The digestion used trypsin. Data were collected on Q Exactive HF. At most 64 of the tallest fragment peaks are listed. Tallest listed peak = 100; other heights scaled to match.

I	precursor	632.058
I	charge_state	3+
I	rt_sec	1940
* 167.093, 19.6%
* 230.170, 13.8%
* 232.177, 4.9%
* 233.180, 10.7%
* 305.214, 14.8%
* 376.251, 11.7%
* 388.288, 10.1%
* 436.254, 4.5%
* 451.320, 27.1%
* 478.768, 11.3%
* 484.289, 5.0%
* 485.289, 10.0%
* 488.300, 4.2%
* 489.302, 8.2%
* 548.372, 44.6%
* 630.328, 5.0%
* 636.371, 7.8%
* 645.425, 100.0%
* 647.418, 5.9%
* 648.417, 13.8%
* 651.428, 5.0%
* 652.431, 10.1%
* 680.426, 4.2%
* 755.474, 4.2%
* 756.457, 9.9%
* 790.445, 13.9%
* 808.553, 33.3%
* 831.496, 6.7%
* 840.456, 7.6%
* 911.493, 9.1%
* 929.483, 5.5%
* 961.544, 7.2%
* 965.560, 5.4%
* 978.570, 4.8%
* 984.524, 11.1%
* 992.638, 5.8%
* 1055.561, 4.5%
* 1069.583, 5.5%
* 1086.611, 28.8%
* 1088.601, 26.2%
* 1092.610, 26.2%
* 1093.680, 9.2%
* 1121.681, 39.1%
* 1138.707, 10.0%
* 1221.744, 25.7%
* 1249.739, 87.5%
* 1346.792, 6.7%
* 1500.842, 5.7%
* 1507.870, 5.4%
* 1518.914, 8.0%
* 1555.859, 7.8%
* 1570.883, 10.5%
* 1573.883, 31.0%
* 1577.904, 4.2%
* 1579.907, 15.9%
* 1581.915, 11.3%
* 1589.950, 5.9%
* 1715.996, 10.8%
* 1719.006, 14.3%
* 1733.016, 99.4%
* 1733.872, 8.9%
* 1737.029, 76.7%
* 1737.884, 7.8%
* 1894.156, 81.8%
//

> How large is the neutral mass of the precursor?
M = (m/z − 1.00728) × 3 = 1893.152 Da.

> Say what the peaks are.
y_1 +K[+304.2071] at 451.320, y_2 +P at 548.372, y_3 +P at 645.425, y_7 at 1086.611, y_8 +K[+304.2071] at 1518.914, b_1 +[+304.2071]-A at 376.251, b_2 +K[+304.2071] at 808.553, b_4 +PS at 992.638, b_5 +E at 1121.681, b_6 +Q at 1249.739, b_7 +P at 1346.792, y_4-H2O at 755.474, y_4-NH3 at 756.457, y_7-NH3 at 1069.583, a_5 at 1093.680, a_6 at 1221.744, precursor at 1894.156, cleaved tag at 305.214

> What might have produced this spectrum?
  [+304.2071]-AK[+304.2071]PSEQPPK[+304.2071] 99%

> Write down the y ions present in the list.
y1, y2, y3, y7 and y8.

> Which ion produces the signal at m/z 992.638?
The annotation at m/z 992.638 is b_4, which stands for the first 4 residues (AKPS), charge 1+.

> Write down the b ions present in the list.
b1, b2, b4, b5, b6 and b7.